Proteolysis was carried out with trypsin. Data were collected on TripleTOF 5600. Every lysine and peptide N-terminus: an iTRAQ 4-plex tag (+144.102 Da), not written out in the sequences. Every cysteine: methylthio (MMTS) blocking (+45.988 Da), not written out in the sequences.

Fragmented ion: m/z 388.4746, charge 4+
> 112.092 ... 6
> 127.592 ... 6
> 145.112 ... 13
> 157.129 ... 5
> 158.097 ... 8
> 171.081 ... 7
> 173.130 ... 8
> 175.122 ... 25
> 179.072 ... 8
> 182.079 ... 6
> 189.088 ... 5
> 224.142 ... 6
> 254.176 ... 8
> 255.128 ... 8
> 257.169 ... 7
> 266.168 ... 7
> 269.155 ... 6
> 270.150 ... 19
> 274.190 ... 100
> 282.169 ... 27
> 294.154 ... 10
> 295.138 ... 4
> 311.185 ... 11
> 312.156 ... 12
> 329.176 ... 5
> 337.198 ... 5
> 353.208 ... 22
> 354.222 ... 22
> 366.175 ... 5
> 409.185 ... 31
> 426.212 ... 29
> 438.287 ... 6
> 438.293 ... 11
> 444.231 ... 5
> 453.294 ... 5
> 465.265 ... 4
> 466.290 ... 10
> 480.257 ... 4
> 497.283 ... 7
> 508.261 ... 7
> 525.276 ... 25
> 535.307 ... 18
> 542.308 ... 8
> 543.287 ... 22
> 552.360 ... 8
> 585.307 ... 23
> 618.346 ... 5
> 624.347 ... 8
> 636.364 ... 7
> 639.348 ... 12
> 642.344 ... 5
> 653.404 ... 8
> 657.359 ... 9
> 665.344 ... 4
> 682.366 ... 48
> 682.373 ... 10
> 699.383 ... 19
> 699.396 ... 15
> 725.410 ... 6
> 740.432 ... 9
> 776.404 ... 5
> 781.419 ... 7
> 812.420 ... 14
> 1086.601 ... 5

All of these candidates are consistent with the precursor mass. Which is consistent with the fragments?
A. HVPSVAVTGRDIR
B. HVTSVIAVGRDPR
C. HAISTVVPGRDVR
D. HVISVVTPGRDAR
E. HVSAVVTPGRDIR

Best fit: C
How many b and y ions match? 2 for A, 4 for B, 7 for C, 2 for D and 3 for E.

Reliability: 99%
Peak assignments: 145.112 [tag ion]; 158.097 [y1-NH3]; 175.122 [y1]; 189.088 [internal ST]; 254.176 [a1]; 274.190 [y2]; 282.169 [b1]; 311.185 [internal PGR]; 353.208 [b2]; 426.212 [internal PGRD]; 438.293 [a3]; 466.290 [b3]; 535.307 [b4-H2O]; 585.307 [y5-NH3]; 636.364 [b5-H2O]; 639.348 [b11(2+)]; 682.366 [y6-NH3]; 699.396 [y6]; 781.419 [y7-NH3]